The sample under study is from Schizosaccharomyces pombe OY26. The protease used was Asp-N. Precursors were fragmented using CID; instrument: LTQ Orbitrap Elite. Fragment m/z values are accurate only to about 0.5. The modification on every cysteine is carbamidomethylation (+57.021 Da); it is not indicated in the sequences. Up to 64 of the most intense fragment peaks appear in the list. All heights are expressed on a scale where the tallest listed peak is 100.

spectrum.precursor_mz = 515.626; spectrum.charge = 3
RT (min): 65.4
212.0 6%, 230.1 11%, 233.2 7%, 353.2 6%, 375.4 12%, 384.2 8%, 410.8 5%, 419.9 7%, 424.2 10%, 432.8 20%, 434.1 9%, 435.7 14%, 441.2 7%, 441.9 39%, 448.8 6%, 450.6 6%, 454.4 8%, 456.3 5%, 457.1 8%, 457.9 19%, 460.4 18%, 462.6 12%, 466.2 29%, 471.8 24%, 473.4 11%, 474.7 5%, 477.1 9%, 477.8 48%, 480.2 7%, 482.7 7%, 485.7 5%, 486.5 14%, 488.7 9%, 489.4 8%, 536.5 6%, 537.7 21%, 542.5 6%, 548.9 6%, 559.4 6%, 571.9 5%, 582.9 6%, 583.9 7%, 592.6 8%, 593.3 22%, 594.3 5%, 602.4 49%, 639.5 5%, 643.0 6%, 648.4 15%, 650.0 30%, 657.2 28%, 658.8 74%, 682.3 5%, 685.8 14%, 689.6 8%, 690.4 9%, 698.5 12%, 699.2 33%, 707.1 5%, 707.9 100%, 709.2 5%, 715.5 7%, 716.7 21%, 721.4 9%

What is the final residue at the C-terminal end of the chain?
Leucine or isoleucine, L/I.

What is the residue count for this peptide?
13 residues long.

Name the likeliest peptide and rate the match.
- DNLEKVRKISETI | 99%

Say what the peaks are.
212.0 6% [unknown], 230.1 11% [b2], 233.2 7% [y2], 353.2 6% [unknown], 375.4 12% [unknown], 384.2 8% [unknown], 410.8 5% [unknown], 419.9 7% [unknown], 424.2 10% [y7++], 432.8 20% [unknown], 434.1 9% [unknown], 435.7 14% [unknown], 441.2 7% [unknown], 441.9 39% [unknown], 448.8 6% [unknown], 450.6 6% [unknown], 454.4 8% [unknown], 456.3 5% [unknown], 457.1 8% [unknown], 457.9 19% [unknown], 460.4 18% [unknown], 462.6 12% [unknown], 466.2 29% [unknown], 471.8 24% [unknown], 473.4 11% [y8++], 474.7 5% [unknown], 477.1 9% [unknown], 477.8 48% [unknown], 480.2 7% [unknown], 482.7 7% [unknown], 485.7 5% [unknown], 486.5 14% [unknown], 488.7 9% [unknown], 489.4 8% [unknown], 536.5 6% [unknown], 537.7 21% [y9++], 542.5 6% [unknown], 548.9 6% [b9++], 559.4 6% [unknown], 571.9 5% [unknown], 582.9 6% [unknown], 583.9 7% [unknown], 592.6 8% [b10++ or y10-H2O++], 593.3 22% [unknown], 594.3 5% [unknown], 602.4 49% [unknown], 639.5 5% [unknown], 643.0 6% [unknown], 648.4 15% [unknown], 650.0 30% [unknown], 657.2 28% [b11++], 658.8 74% [y11++], 682.3 5% [unknown], 685.8 14% [unknown], 689.6 8% [unknown], 690.4 9% [y6], 698.5 12% [b12-H2O++], 699.2 33% [b6], 707.1 5% [unknown], 707.9 100% [b12++], 709.2 5% [unknown], 715.5 7% [y12++], 716.7 21% [unknown], 721.4 9% [unknown]

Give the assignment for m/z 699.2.
m/z 699.2 is identified as b6, representing the first 6 residues (DNLEKV), charge 1+.

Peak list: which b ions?
b2, b6, b9, b11 and b12.

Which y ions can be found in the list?
y2, y6, y7, y8, y9, y11 and y12.